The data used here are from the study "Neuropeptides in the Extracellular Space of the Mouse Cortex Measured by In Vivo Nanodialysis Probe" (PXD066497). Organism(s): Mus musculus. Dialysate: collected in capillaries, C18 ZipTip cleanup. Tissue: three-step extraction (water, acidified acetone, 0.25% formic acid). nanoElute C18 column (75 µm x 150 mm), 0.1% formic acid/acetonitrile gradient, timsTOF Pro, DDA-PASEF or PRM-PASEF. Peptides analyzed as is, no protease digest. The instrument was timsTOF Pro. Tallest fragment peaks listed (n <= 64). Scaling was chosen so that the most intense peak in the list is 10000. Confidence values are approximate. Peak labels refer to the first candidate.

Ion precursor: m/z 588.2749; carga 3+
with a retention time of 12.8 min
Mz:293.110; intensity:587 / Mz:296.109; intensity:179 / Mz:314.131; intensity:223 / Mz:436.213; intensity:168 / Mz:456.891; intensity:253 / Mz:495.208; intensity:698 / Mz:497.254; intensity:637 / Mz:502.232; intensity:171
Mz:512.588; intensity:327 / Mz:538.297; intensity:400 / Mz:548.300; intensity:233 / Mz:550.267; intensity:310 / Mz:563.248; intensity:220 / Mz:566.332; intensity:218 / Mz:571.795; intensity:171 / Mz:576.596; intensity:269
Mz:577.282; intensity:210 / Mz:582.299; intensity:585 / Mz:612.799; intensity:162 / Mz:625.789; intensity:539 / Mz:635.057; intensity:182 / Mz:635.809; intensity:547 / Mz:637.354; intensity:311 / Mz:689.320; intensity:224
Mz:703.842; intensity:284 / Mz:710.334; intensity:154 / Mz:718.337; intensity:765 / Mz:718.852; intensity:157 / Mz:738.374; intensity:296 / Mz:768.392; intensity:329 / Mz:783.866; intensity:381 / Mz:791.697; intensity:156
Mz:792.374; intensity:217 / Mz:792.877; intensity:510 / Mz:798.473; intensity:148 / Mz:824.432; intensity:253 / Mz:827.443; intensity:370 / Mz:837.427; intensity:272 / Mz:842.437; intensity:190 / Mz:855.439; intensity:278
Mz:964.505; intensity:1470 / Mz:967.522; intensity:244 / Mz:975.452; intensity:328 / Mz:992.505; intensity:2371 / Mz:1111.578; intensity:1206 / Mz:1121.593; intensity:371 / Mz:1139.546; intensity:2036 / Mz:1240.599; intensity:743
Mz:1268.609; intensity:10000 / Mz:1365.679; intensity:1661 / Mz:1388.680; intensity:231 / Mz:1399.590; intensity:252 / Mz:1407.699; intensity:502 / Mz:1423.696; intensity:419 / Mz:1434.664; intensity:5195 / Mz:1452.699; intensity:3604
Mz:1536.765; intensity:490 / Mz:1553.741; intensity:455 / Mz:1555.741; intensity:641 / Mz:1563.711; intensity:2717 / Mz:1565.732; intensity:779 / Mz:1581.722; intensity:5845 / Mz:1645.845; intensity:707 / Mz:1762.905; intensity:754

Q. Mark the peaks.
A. {"y(2)-H2O": 293.110, "int. EPS": 314.131, "y(4)": 495.208, "b(5)": 566.332, "b(13)-NH3(2+)": 718.337, "b(8)-H2O": 837.427, "b(8)": 855.439, "a(9)": 964.505, "b(9)": 992.505, "b(11)": 1268.609, "b(12)": 1365.679, "b(13)-H2O": 1434.664, "b(13)": 1452.699, "a(14)": 1553.741, "b(14)-H2O": 1563.711, "b(14)": 1581.722}

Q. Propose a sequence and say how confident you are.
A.
1. [-17.0265]-QRAKVAMSHFEPSEY (98%)